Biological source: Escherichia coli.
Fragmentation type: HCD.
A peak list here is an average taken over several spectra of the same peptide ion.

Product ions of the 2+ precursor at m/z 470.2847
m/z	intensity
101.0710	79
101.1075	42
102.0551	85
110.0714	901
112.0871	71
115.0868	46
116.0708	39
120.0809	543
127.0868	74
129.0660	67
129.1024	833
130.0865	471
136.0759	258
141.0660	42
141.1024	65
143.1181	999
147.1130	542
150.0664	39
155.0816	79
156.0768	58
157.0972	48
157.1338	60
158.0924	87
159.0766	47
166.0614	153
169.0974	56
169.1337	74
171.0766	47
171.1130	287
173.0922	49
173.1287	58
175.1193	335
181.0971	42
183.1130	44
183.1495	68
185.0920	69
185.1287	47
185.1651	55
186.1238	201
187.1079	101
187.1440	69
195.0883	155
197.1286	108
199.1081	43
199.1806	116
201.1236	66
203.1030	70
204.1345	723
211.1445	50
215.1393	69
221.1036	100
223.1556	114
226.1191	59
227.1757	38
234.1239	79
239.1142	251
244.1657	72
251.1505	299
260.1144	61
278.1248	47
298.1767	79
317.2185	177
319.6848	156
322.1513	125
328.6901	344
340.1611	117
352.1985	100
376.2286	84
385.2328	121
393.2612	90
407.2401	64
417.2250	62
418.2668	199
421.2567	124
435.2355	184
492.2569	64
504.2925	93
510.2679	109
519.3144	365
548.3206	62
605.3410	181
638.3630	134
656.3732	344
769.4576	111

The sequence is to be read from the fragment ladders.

The precursor m/z of 470.2847 at charge 2+ translates to a neutral mass of 938.555 Da.

For the y series, read from the C-terminus and start from water plus a proton (19.018):
y1 147.1130: +128.0952 = K
y2 204.1345: +57.0215 = G
y3 317.2185: +113.0840 = L/I
y4 418.2668: +101.0483 = T
y5 519.3144: +101.0476 = T
y6 656.3732: +137.0588 = H
y7 769.4576: +113.0844 = L/I
From the end of the y ladder to the whole peptide (MH+): 170.10 = a mass that would fit A + V, or G + L/I

b fragments, read from the N-terminus, starting with one proton (1.007):
b2 171.1130: +170.1057 = a mass that would fit A + V, or G + L/I
b4 421.2567: +250.1437 = a mass that would fit H + L/I

Result: (170.1057 Da)LHTTLGK, incomplete where a mass is shown. I and L are not distinguished.

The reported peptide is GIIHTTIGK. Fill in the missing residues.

- GI: calculated 170.106, observed 170.1057
Peptide mass: 938.555 Da (calculated).

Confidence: 99%
Peaks accounted for:
m/z 101.1075: Imm-K
m/z 110.0714: Imm-H
m/z 129.1024: y1-H2O
m/z 130.0865: y1-NH3
m/z 143.1181: a2
m/z 147.1130: y1
m/z 171.1130: b2
m/z 185.0920: int(TT-H2O)
m/z 186.1238: y2-H2O
m/z 187.1079: y2-NH3
m/z 187.1440: int(TI-CO)
m/z 197.1286: int(TI-H2O)
m/z 199.1806: int(II-CO)
m/z 201.1236: y4-NH3++
m/z 203.1030: int(TT)
m/z 204.1345: y2
m/z 215.1393: int(TI)
m/z 221.1036: int(HT-H2O)
m/z 223.1556: int(IH-CO)
m/z 227.1757: int(II)
m/z 239.1142: int(HT)
m/z 251.1505: int(IH)
m/z 317.2185: y3
m/z 319.6848: y6-H2O++
m/z 322.1513: int(HTT-H2O)
m/z 328.6901: y6++
m/z 340.1611: int(HTT)
m/z 352.1985: int(IHT)
m/z 376.2286: y7-H2O++
m/z 385.2328: y7++
m/z 393.2612: a4
m/z 418.2668: y4
m/z 421.2567: b4
m/z 504.2925: b5-H2O
m/z 519.3144: y5
m/z 605.3410: b6-H2O
m/z 638.3630: y6-H2O
m/z 656.3732: y6
m/z 769.4576: y7